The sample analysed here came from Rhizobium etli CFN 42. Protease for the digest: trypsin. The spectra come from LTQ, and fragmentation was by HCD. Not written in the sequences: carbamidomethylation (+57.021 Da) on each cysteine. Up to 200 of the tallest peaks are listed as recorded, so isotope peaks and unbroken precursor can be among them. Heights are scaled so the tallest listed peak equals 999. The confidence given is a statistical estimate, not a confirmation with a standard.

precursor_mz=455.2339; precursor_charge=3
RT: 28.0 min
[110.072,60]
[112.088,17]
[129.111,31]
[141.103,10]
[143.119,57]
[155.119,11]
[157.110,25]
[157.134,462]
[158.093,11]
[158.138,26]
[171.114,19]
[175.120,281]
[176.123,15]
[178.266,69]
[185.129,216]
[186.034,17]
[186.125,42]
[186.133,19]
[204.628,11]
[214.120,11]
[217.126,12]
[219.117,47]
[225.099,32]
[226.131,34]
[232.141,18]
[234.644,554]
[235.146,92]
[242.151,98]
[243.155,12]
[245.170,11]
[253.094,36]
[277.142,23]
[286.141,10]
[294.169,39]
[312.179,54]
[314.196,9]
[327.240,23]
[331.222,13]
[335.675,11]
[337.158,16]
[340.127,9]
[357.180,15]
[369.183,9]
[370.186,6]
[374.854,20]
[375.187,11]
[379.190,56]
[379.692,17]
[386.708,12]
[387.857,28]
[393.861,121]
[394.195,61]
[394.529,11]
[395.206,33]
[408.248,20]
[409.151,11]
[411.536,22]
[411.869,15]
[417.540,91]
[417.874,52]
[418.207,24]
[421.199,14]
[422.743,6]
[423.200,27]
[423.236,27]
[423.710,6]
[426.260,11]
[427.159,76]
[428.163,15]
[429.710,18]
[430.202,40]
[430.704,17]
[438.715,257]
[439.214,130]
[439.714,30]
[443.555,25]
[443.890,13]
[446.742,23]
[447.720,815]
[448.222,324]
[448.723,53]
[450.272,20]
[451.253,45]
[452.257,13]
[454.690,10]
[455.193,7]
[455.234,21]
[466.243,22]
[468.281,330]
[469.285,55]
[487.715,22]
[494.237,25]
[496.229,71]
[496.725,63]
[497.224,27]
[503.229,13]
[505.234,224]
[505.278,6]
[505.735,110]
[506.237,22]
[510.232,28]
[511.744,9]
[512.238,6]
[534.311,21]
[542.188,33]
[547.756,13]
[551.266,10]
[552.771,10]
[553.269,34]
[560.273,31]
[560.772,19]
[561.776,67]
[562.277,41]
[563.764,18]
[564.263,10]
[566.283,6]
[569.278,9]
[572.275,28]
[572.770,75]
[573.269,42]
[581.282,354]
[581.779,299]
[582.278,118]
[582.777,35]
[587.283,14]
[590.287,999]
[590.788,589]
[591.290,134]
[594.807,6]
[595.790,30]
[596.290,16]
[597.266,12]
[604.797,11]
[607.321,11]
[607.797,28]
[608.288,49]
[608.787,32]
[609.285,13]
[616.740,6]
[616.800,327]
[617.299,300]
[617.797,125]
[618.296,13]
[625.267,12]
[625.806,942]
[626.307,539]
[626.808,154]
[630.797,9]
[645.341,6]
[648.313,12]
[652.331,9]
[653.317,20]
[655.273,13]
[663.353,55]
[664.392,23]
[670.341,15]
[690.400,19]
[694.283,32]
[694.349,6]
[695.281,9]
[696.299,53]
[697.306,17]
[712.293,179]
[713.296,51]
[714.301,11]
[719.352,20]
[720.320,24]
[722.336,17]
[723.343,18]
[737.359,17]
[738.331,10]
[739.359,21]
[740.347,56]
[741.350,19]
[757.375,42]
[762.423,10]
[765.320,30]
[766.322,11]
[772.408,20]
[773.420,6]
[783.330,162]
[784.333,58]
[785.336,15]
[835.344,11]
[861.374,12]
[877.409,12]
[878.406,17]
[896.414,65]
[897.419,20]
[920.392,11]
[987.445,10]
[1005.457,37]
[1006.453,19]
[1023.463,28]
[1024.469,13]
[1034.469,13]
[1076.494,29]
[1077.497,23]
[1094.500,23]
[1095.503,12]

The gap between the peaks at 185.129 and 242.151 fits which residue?
The interval measures 57.022 and matches glycine (G), residue mass 57.021.

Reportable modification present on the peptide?
None.

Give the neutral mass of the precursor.
1362.680 Da; that is (m/z − 1.00728) times 3.

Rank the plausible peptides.
LAGLDHSSDHRR
Confidence: 99%

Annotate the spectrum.
ion	m/z
imm(H)	110.072
imm(R-NH3)	112.088
internal GL-CO	143.119
y1-H2O	157.110
a2	157.134
y1-NH3	158.093
a2 13C	158.138
internal GL	171.114
y1	175.120
y1 13C	176.123
b2	185.129
b2 13C	186.133
internal HS	225.099
y3-NH3 2+	226.131
y3 2+	234.644
y3 2+ 13C	235.146
b3	242.151
b3 13C	243.155
internal DH	253.094
internal GLD	286.141
internal HR	294.169
y2-NH3	314.196
y2	331.222
y5 2+	335.675
internal DHS	340.127
internal AGLD	357.180
y9 3+	374.854
y9 3+ 13C	375.187
y6 2+	379.190
y6 2+ 13C	379.692
y10 3+	393.861
y10 3+ 13C	394.195
y10 3+ 13C2	394.529
y11 3+	417.540
y11 3+ 13C	417.874
y11 3+ 13C2	418.207
internal GLDH	423.200
internal DHSS	427.159
internal DHSS 13C	428.163
y7-H2O 2+	438.715
y7-H2O 2+ 13C	439.214
y7-H2O 2+ 13C2	439.714
y7 2+	447.720
y7 2+ 13C	448.222
y7 2+ 13C2	448.723
y3-H2O	450.272
y3-NH3	451.253
y3-NH3 13C	452.257
p 3+	455.234
y3	468.281
y3 13C	469.285
y8-H2O 2+	496.229
y8 2+	505.234
y8 2+ 13C	505.735
y8 2+ 13C2	506.237
y9-H2O 2+	552.771
y9 2+	561.776
y9 2+ 13C	562.277
y4-NH3	566.283
y10-H2O 2+	581.282
y10-H2O 2+ 13C	581.779
y10-H2O 2+ 13C2	582.278
y10-H2O 2+ 13C3	582.777
y10 2+	590.287
y10 2+ 13C	590.788
y10 2+ 13C2	591.290
b6	607.321
y11-H2O 2+	616.800
y11-H2O 2+ 13C	617.299
y11-H2O 2+ 13C2	617.797
y11-H2O 2+ 13C3	618.296
y11 2+	625.806
y11 2+ 13C	626.307
y11 2+ 13C2	626.808
y5-H2O	652.331
y5-NH3	653.317
y5	670.341
b7	694.349
y6-H2O	739.359
y6-NH3	740.347
y6-NH3 13C	741.350
y6	757.375
y7-NH3	877.409
b9-H2O	878.406
b9	896.414
b9 13C	897.419